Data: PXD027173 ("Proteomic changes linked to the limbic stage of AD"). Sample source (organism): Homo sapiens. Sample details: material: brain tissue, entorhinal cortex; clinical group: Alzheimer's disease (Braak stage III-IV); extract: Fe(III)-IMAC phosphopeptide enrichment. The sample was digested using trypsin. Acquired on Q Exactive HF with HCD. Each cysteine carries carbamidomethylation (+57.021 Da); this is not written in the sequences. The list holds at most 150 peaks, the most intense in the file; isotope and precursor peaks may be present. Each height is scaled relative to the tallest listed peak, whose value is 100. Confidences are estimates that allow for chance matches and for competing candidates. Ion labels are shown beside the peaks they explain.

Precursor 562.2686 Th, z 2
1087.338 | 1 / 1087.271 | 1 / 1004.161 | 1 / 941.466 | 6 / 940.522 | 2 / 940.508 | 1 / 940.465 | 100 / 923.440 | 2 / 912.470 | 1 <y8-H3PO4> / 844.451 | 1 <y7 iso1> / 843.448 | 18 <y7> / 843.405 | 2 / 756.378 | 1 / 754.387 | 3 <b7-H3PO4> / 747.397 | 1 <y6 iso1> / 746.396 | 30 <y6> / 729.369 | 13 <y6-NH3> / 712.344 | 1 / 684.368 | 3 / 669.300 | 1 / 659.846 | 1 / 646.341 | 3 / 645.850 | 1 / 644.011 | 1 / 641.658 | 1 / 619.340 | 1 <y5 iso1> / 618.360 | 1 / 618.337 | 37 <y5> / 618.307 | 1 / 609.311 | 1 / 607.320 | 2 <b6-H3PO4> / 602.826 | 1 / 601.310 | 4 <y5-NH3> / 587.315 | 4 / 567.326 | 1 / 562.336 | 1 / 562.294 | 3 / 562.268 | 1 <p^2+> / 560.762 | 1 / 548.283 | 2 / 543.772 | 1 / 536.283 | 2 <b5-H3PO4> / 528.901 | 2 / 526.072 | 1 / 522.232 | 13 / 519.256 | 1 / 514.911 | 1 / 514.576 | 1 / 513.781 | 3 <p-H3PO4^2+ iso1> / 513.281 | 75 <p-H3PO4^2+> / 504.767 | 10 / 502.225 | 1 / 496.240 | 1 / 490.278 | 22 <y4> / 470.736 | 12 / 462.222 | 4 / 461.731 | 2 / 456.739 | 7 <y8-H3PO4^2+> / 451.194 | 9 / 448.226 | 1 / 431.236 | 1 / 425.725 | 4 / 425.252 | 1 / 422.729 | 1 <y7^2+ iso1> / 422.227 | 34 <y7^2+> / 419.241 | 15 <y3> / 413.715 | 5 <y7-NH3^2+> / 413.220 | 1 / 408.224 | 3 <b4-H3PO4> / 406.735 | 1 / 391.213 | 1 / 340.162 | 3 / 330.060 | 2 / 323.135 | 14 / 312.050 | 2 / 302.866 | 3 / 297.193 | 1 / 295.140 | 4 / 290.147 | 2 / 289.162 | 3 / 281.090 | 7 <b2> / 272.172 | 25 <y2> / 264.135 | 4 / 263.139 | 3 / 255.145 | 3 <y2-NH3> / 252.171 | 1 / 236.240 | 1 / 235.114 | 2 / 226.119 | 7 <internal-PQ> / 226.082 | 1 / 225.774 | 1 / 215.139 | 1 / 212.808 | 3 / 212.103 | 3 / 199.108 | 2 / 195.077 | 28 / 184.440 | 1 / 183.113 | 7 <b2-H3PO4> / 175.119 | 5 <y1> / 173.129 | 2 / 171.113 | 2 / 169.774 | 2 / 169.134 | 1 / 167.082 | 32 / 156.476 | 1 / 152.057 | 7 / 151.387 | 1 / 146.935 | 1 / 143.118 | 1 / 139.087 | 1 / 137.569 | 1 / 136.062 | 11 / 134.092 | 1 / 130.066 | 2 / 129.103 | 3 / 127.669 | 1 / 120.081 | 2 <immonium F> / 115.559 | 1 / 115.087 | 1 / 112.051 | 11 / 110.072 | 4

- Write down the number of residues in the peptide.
  Residue count: 9.

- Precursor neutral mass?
  That works out to 1122.523 Da: (m/z − 1.00728) × 2.

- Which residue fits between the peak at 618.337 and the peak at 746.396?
  Gap: 128.059 | Match: glutamine (Q) | Residue mass: 128.059

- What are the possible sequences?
  LS[Phospho]PQQAFPR (confidence 99%)